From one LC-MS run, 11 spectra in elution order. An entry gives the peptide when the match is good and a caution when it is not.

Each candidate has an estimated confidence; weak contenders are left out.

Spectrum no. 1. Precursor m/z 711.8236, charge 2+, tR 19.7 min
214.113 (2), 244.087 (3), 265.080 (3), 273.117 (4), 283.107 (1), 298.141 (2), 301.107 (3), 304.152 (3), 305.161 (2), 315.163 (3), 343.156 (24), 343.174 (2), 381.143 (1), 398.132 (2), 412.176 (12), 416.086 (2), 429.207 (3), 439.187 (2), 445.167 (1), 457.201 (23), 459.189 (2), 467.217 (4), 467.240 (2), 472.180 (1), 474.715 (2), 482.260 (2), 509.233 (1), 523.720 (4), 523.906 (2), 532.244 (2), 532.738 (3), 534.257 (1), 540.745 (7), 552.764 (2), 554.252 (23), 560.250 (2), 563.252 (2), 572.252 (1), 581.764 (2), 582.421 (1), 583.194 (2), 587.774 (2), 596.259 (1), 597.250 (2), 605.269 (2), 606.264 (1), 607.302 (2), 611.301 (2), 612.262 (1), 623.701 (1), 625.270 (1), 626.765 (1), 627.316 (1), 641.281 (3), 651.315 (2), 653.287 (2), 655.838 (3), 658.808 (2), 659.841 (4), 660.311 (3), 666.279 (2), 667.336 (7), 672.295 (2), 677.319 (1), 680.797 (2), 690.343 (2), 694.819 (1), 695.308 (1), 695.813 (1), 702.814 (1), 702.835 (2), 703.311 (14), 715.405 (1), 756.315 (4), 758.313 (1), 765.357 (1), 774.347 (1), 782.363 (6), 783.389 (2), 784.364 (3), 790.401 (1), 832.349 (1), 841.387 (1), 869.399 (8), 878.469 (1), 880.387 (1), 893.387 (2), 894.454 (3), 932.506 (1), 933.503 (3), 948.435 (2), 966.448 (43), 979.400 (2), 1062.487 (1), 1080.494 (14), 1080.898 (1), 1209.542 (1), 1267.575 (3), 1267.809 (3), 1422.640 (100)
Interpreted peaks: 467.217 [y3 +YER], 667.336 [y5 +IS], 782.363 [y6 +D], 966.448 [y8 +PS], 1080.494 [y9 +N], 540.745 [y9^2+], 1209.542 [y10 +E], 605.269 [y10^2+], 343.156 [b3 +[Carbamidomethyl]-VGE], 457.201 [b4 +N], 554.252 [b5 +P], 641.281 [b6 +S], 756.315 [b7 +D], 869.399 [b8 +I], 948.435 [y8-H2O], 474.715 [y8-H2O^2+], 1062.487 [y9-H2O], 532.244 [y9-NH3^2+], 596.259 [y10-H2O^2+], 625.270 [y11-NH3^2+], 439.187 [b4-H2O], 315.163 [a3], 429.207 [a4], 702.814 [precursor-H2O^2+], 703.311 [precursor-NH3^2+], 1422.640 [precursor]
Matches:
1) [Carbamidomethyl]-VGENPSDISYER | medium

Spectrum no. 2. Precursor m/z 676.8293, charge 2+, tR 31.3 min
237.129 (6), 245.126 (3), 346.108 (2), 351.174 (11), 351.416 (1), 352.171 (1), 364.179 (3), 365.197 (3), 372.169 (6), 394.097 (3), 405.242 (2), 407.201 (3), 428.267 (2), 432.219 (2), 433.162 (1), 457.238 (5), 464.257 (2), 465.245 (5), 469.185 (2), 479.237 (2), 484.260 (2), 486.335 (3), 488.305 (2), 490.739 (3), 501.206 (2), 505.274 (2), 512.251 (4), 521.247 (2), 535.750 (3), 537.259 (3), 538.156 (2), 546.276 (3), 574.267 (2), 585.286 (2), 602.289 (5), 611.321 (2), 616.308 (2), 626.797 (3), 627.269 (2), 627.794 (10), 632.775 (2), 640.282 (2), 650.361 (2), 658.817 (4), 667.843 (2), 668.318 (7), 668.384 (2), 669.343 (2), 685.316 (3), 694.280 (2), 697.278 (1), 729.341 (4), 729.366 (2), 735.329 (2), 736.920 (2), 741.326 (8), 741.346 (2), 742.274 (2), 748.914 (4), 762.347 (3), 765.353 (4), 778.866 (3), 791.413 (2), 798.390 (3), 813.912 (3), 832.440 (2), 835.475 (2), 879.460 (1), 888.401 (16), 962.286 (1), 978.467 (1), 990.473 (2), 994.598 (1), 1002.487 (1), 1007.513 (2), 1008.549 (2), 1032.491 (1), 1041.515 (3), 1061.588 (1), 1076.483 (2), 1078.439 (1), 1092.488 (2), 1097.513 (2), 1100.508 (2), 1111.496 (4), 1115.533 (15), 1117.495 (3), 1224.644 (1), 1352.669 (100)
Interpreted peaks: 407.201 [y3 +MTR], 521.247 [y4 +N], 741.326 [y6 +GY], 888.401 [y7 +F], 1115.533 [y9 +NL], 626.797 [y10^2+ +H], 237.129 [b2 +VH], 351.174 [b3 +N], 464.257 [b4 +L], 611.321 [b5 +F], 1076.483 [b9], 1097.513 [y9-H2O]
Matches:
1) VHNLFGYNMTR selected as M+1 | high
PTMs: none
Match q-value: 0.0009

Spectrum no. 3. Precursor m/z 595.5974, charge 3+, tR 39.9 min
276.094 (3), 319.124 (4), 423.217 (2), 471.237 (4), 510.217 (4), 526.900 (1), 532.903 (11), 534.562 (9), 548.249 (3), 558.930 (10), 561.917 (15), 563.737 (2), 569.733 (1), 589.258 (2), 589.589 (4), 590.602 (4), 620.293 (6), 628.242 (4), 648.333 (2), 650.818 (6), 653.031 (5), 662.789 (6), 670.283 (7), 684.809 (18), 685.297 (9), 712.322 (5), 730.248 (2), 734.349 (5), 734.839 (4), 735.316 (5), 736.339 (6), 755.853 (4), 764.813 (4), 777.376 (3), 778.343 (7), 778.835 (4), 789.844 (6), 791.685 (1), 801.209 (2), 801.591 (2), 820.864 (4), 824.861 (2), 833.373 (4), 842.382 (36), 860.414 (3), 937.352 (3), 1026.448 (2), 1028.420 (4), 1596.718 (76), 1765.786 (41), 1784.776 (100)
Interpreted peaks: no ion series assigned
Matches: unidentified

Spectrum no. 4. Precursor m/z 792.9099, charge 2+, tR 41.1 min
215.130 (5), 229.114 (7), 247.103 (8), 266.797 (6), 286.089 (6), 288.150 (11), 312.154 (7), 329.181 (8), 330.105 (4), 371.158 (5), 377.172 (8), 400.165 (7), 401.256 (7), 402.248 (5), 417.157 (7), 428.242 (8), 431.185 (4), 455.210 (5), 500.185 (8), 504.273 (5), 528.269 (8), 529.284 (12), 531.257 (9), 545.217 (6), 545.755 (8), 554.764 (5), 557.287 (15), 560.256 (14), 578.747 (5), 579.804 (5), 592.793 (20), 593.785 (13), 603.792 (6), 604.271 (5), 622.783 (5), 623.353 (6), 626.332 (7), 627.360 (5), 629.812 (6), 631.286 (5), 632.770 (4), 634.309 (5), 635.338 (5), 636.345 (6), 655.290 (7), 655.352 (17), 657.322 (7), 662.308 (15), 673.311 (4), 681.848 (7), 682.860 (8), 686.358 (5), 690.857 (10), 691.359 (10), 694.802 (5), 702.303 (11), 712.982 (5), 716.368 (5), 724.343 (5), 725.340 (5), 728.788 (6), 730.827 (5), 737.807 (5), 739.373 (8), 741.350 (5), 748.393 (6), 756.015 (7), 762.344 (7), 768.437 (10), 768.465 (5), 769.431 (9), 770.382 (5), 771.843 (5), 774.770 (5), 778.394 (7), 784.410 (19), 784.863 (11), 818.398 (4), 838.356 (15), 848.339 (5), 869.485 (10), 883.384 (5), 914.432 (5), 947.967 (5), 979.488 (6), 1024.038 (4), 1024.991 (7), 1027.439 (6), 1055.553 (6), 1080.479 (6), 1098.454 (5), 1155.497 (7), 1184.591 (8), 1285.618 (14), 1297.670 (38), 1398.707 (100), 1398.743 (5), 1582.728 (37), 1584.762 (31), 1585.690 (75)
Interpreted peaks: 288.150 [y3 +TPA], 655.352 [b7], 768.437 [b8 +I], 869.485 [b9 +T], 1055.553 [b11 +GE], 528.269 [b11^2+], 1184.591 [b12 +E], 592.793 [b12^2+], 1297.670 [b13 +L], 1398.707 [b14 +T], 748.393 [b15^2+ +P], 690.857 [b14-H2O^2+], 691.359 [b14-NH3^2+], 739.373 [b15-H2O^2+], 627.360 [a7], 784.410 [precursor-NH3^2+]
Matches:
1) GGRPSSIITGEELTPA | high
PTMs: none
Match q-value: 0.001

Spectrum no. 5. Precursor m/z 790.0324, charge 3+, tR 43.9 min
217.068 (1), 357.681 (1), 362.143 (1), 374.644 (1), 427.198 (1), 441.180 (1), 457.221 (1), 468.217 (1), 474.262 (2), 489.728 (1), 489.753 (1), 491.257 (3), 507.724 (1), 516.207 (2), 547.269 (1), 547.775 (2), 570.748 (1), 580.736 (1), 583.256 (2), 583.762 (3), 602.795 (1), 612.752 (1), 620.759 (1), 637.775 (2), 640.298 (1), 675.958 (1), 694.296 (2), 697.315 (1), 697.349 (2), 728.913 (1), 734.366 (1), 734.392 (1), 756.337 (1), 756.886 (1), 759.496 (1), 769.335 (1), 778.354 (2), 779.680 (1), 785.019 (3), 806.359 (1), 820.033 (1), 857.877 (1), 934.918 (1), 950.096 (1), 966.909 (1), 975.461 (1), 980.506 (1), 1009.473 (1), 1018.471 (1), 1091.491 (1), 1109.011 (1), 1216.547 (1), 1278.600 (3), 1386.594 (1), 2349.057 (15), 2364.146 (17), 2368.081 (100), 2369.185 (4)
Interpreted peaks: 474.262 [y4], 975.461 [y8], 1009.473 [y17^2+], 583.256 [b10^2+], 1278.600 [b11 +I], 697.315 [b12^2+ +D], 2368.081 [precursor], 583.762 [b10^2+ isotope]
Matches:
1) NHVEARDDEVIDNMQQALDR | medium

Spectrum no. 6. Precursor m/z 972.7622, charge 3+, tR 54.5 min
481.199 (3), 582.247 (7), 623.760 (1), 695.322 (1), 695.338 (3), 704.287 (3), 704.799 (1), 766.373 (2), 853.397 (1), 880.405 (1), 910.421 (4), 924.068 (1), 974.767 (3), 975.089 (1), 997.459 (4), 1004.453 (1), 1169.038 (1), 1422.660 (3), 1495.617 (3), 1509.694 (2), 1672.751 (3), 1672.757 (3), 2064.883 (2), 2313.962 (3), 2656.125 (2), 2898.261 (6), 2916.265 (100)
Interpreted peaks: 481.199 [y4], 582.247 [y5 +T], 695.338 [y6 +I], 766.373 [y7 +A], 853.397 [y8 +S], 910.421 [y9 +G], 997.459 [y10 +S], 704.287 [y13^2+ +YSC[Carbamidomethyl]], 2313.962 [y20], 2656.125 [y23 +LDN], 1422.660 [b11], 1509.694 [b12 +S], 1672.757 [b13 +Y], 880.405 [b14^2+ +S], 2916.265 [precursor]
Matches:
1) FLLDNPYTH[Carbamidomethyl]TYSYSC[Carbamidomethyl]SGSAITC[Carbamidomethyl]SSK | low
2) [Carbamidomethyl]-FLLDNPYTHTYSYSC[Carbamidomethyl]SGSAITC[Carbamidomethyl]SSK | very low
Localization is not certain.

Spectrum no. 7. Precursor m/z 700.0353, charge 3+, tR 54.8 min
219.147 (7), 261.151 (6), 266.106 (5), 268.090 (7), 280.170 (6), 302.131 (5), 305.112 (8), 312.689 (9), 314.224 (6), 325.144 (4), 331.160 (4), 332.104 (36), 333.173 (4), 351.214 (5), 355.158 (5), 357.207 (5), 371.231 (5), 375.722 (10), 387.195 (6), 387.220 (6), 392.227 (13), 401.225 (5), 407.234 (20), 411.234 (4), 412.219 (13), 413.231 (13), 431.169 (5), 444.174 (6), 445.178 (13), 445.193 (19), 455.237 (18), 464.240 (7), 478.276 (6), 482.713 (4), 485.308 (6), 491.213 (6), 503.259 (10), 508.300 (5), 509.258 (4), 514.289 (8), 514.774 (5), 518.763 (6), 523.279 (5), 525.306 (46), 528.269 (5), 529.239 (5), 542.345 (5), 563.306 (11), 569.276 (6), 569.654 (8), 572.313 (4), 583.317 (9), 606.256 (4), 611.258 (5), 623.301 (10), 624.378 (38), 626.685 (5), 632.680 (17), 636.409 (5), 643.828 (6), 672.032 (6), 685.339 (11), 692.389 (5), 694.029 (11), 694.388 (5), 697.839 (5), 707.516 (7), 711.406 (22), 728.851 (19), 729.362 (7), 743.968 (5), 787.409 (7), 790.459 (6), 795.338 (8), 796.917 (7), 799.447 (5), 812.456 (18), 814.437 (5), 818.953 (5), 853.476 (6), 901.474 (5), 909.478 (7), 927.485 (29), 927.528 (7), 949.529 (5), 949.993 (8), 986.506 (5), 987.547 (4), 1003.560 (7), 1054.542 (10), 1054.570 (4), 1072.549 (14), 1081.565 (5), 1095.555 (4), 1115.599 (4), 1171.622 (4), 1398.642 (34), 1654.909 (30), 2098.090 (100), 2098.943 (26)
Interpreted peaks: 412.219 [y4], 525.306 [y5 +L], 624.378 [y6 +V], 312.689 [y6^2+], 711.406 [y7 +S], 812.456 [y8 +T], 927.485 [y9 +D], 464.240 [y9^2+], 632.680 [y18^3+], 332.104 [b3 +SDE], 445.193 [b4 +L], 1072.549 [b10], 1171.622 [b11 +V], 643.828 [b12^2+ +D], 787.409 [b15^2+ +TSV], 694.388 [y7-NH3], 909.478 [y9-H2O], 455.237 [y9-H2O^2+], 1095.555 [y11-H2O], 818.953 [y16-NH3^2+], 1054.542 [b10-H2O], 528.269 [b10-NH3^2+], 685.339 [b13-H2O^2+], 728.851 [b14-H2O^2+], 729.362 [b14-NH3^2+], 694.029 [precursor-H2O^3+], 2098.090 [precursor], 302.131 [internal SVD], 357.207 [internal SVLG], 407.234 [internal VLGH]
Matches:
1) SDELGLKLESVDTSVLGHAK | fairly high
PTMs: none
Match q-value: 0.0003

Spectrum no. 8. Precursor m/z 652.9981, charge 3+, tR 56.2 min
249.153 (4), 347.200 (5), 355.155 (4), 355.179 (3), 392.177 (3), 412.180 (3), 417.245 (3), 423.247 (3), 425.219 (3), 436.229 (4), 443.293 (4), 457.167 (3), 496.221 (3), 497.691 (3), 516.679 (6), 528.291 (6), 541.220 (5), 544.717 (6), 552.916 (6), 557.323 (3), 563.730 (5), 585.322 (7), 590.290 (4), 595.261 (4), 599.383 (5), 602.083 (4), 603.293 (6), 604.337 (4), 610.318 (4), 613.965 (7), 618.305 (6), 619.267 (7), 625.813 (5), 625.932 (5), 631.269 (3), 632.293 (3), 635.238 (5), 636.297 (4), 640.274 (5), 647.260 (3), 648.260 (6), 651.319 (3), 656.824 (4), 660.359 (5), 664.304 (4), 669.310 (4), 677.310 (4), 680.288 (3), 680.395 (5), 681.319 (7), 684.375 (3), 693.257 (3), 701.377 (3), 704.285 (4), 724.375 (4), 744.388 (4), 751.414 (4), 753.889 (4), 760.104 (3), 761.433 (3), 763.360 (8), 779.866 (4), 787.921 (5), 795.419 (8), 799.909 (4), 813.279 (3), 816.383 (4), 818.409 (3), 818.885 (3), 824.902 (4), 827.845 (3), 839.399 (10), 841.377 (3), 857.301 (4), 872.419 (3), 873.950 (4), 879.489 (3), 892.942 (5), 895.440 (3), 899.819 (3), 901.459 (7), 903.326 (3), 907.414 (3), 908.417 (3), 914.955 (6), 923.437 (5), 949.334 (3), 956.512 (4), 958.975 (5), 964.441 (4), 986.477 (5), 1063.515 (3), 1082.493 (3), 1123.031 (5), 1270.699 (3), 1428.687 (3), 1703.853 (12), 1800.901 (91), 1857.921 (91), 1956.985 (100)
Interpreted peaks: 680.395 [y5], 795.419 [y6 +D], 1703.853 [y13], 1800.901 [y14 +P], 1857.921 [y15 +G], 1063.515 [b9], 1956.985 [precursor], 412.180 [internal GPEQ]
Matches:
1) VGPEQEYFLVDKELYK | very low

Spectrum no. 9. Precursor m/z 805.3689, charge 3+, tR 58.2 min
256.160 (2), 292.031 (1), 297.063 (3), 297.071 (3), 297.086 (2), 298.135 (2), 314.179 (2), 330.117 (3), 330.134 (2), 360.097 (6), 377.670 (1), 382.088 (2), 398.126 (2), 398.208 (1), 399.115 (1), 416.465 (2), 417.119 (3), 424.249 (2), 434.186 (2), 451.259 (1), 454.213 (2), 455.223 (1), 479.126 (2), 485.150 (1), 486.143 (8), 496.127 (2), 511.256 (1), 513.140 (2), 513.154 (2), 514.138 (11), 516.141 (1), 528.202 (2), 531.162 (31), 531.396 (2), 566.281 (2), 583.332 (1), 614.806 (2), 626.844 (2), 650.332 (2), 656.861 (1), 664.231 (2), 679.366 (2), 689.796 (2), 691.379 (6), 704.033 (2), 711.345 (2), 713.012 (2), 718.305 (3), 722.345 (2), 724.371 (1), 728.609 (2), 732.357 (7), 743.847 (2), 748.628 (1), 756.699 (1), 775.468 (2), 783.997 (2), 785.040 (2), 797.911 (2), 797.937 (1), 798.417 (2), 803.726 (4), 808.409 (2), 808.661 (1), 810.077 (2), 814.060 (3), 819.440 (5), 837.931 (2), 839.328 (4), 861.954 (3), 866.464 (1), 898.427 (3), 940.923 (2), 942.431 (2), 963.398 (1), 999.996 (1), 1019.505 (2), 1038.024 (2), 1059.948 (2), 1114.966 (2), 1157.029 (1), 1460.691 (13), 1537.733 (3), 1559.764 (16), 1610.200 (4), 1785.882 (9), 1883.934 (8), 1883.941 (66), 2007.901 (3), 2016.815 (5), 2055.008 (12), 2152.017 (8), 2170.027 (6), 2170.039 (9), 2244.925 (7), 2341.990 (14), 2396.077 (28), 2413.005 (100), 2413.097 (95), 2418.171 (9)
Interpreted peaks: 451.259 [y3 +YIR], 566.281 [y4 +D], 679.366 [y5 +I], 1460.691 [y12], 1559.764 [y13 +V], 1883.941 [y16 +PNL], 2055.008 [y18 +GN], 2170.039 [y19 +D], 360.097 [b3 +DED], 417.119 [b4 +G], 531.162 [b5 +N], 722.345 [y12-NH3^2+], 1019.505 [y18-NH3^2+], 2152.017 [y19-H2O], 399.115 [b4-H2O], 513.154 [b5-H2O], 514.138 [b5-NH3], 424.249 [internal PNLV]
Matches:
1) DEDGNPNLVTDEHAEVIDYIR | fairly high
PTMs: none
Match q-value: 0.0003

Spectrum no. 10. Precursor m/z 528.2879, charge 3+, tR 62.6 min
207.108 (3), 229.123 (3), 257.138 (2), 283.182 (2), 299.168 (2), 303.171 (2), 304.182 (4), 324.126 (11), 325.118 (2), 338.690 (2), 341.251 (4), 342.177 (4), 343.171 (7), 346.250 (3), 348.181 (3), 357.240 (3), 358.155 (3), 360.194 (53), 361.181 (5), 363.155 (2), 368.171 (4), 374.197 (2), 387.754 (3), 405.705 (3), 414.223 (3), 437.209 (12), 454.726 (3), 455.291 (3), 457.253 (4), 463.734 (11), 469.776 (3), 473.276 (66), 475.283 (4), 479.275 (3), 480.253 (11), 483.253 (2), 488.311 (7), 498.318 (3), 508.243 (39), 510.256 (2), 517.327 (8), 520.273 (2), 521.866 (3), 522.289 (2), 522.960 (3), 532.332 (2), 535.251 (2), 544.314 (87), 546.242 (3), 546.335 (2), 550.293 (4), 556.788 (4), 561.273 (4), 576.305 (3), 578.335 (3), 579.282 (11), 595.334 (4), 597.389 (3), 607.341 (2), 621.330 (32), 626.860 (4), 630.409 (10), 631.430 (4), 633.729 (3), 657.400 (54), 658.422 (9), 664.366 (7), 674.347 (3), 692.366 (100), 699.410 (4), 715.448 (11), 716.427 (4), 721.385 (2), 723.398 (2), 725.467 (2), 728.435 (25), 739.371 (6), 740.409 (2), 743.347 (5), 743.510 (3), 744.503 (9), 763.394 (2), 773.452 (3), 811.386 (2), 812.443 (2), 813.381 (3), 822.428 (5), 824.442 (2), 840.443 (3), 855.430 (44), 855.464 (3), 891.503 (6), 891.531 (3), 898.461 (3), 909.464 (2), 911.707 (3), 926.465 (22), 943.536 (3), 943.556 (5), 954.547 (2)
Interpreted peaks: no ion series assigned
Matches: not identified

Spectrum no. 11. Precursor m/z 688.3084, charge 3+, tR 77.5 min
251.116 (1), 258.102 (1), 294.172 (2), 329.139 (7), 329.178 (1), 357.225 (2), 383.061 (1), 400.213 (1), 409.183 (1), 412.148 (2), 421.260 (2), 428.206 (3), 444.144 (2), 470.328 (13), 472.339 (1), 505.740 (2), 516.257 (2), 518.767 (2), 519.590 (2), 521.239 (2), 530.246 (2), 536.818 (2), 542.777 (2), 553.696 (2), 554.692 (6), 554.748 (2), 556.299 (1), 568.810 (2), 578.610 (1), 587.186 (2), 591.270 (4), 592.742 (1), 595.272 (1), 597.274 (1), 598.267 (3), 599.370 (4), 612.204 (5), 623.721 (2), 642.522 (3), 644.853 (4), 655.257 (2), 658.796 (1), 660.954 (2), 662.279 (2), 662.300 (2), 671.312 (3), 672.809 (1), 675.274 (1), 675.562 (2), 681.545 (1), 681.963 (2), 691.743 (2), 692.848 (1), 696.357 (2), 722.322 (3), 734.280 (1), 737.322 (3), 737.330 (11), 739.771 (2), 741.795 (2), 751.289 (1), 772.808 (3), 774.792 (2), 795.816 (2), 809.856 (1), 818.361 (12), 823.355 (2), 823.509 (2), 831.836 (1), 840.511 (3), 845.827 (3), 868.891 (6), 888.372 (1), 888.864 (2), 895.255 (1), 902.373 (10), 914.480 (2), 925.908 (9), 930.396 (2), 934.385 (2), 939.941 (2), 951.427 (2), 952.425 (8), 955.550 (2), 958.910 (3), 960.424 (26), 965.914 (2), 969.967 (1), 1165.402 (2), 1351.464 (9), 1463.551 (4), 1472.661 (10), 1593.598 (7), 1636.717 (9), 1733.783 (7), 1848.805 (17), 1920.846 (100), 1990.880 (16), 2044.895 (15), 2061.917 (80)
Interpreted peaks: 470.328 [y4], 599.370 [y5 +E], 840.511 [y7 +QL], 1472.661 [y12], 818.361 [y13^2+ +Y], 1920.846 [y16 +ADV], 329.139 [b4], 428.206 [b5 +V], 591.270 [b6 +Y], 1351.464 [b12], 1593.598 [b14 +LE], 809.856 [y13-NH3^2+], 952.425 [y16-NH3^2+], 400.213 [a5]
Matches:
1) AAADVYM[Oxidation]FANDQLEPLIK and a calcium ion in place of two protons (+37.947 Da), position not fixed by the fragments | low

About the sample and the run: Proteins were subjected to digestion with trypsin.